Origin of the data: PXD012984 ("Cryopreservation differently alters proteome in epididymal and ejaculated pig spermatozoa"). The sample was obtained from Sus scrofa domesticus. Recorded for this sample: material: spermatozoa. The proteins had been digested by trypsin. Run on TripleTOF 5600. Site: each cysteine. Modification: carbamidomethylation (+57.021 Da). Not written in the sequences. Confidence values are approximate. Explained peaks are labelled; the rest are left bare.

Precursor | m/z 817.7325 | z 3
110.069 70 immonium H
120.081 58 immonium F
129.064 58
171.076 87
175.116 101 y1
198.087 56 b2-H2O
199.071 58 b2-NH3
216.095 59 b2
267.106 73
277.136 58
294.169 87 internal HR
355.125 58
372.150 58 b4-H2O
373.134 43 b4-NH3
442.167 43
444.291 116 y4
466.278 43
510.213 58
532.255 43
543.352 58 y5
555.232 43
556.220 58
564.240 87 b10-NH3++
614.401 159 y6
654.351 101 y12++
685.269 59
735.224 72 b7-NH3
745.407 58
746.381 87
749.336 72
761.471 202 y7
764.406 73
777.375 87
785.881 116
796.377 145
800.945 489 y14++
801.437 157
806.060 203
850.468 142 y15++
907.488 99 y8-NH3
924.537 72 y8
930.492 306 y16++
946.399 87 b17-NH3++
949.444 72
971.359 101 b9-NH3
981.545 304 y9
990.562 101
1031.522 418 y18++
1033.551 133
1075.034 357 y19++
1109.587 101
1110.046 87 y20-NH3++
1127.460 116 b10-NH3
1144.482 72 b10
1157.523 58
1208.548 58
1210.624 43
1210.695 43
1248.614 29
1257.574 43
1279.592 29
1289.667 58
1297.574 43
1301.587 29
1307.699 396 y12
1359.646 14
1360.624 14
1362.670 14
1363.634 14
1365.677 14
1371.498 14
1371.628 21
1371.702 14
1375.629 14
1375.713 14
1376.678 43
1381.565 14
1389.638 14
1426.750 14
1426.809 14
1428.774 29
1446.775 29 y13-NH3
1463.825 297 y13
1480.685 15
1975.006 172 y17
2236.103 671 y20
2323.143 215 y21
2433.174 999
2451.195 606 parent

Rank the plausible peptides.
QSSSSDCVHRPTQGYFAVAVVR [secure, 99%]

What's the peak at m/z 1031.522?
Identity of m/z 1031.522: y18++ - the last 18 residues (SDCVHRPTQGYFAVAVVR), charge 2+.